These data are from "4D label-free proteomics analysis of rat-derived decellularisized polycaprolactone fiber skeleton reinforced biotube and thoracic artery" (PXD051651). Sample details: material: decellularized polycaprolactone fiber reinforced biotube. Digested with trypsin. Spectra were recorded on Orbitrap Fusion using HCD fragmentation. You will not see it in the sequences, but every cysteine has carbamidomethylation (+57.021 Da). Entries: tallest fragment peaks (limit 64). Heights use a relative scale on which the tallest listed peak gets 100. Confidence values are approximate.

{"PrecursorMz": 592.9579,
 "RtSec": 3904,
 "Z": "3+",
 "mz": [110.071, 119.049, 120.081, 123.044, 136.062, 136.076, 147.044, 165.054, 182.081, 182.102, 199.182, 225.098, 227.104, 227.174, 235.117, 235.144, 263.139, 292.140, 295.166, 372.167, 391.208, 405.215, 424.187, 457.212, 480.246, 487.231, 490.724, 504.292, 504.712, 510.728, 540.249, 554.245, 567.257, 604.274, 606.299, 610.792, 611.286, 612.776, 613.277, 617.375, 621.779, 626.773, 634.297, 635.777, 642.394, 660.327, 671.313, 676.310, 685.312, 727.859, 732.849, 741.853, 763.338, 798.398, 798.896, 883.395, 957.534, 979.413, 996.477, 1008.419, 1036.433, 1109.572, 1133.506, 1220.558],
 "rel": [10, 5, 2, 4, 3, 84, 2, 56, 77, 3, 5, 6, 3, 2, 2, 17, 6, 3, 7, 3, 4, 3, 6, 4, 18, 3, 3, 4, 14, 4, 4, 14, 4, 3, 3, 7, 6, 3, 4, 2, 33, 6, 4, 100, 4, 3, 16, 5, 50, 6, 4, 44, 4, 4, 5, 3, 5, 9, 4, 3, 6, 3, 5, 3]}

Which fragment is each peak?
182.08: y1, 295.17: y2, 263.14: b2, 487.23: b4, 634.30: b5, 763.34: b6, 979.41: b8, 1036.43: b9, 635.78: b11^2+, 685.31: b12^2+, 741.85: b13^2+, 798.40: b14^2+, 235.12: b4-18^2+, 626.77: b11-18^2+, 676.31: b12-18^2+, 732.85: b13-18^2+, 235.14: a2, 606.30: a5, 199.18: LL-28 internal, 225.10: SH internal, 227.17: LL internal, 292.14: GPH internal, 372.17: SHF internal, 391.21: GPHV internal, 110.07: immonium H, 120.08: immonium F, 136.08: immonium Y, 798.90: b14^2+ isotope

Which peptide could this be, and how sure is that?
YVSHFETDGPHVLLY
Conf.: very strong
Not ruled out: nothing close